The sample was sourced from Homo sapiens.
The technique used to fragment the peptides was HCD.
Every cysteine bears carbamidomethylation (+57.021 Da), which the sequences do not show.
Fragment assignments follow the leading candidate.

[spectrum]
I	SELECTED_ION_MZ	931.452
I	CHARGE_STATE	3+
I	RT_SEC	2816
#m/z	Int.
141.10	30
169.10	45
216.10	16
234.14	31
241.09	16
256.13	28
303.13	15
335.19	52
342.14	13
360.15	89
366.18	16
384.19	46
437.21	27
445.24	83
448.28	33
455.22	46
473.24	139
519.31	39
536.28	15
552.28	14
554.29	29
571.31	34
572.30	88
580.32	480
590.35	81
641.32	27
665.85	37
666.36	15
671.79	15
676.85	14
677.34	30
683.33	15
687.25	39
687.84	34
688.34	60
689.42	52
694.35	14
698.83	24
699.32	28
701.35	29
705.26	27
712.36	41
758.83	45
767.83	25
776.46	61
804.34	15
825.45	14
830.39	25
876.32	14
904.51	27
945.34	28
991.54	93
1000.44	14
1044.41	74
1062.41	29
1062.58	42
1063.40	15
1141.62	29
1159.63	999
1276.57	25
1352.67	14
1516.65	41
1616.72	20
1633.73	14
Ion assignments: y2 +SK (234.14), y3 +T (335.19), y4 +L (448.28), y5 +A (519.31), y6 +A (590.35), y7 +V (689.42), y8 +S (776.46), y9 +Q (904.51), y10 +S (991.54), y11 +A (1062.58), y12 +P (1159.63), y12(2+) (580.32), b3 +SSQ (303.13), b4 +G (360.15), b5 +I (473.24), b6 +V (572.30), b7 +E (701.35), b8 +E (830.39), b12 (1276.57), b16 (1633.73), y12-18 (1141.62), y12-18(2+) (571.31), b4-18 (342.14), b5-18 (455.22), b6-18 (554.29), b7-18 (683.33), b15-18 (1516.65), a5 (445.24), int PA-28 (141.10), int PA (169.10), int SQ (216.10), int PAS (256.13), int PASQ (384.19)
Best candidate: SSQGIVEETSEEGNSVPASQSVAALTSK
Probability: 0.99
Explained intensity: 78%
Cleavages seen: 18 of 27
From protein: BRCA1-A complex subunit RAP80 (UIMC1, Q96RL1)
Position in protein: 401-428
Residues whose order the peaks leave open: S1-Q3, T9-E12, G13-V16, S27-K28